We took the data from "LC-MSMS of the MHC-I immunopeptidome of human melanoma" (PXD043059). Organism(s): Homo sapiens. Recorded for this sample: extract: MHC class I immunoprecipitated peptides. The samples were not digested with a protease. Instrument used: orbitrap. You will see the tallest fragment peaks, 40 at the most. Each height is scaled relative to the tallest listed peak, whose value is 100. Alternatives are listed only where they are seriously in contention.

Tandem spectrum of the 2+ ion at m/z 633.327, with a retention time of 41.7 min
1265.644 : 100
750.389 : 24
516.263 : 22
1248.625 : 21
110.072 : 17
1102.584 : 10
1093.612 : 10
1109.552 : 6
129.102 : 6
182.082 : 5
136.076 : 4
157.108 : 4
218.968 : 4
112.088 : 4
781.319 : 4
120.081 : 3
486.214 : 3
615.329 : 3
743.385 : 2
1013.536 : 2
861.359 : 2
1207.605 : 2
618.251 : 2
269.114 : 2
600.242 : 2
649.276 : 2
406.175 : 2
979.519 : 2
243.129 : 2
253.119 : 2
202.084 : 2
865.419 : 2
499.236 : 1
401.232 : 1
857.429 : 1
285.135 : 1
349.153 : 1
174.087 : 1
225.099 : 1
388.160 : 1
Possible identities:
  RMIDVQNRAY, probability 0.99
PTMs: none; Chemical formula: C53H88N18O16S; Calculated mass: 1264.6346 Da; Intensity explained: 63%; Cleavages seen: 8 of 9; Source protein: GDP-L-fucose synthase (GFUS, Q13630); Protein positions: 148-157; Species: Homo sapiens; Observed mass: 1264.639 Da
What each peak is: 1265.644 is parent; 750.389 is y6; 516.263 is b4; 1109.552 is y9; 182.082 is y1; 136.076 is immonium Y; 112.088 is immonium R-17; 615.329 is b5; 743.385 is b6; 1013.536 is b8; 253.119 is y2; 865.419 is y7; 499.236 is b4-17; 401.232 is b3; 857.429 is b7
Likely co-fragmented peptide: NSFHYPDHSY/2 at m/z 633.77, with 202.084 is b2; 269.114 is y2; 349.153 is b3; 406.175 is y3; 486.214 is b4; 618.251 is y5; 649.276 is b5; 781.319 is y6; 861.359 is b7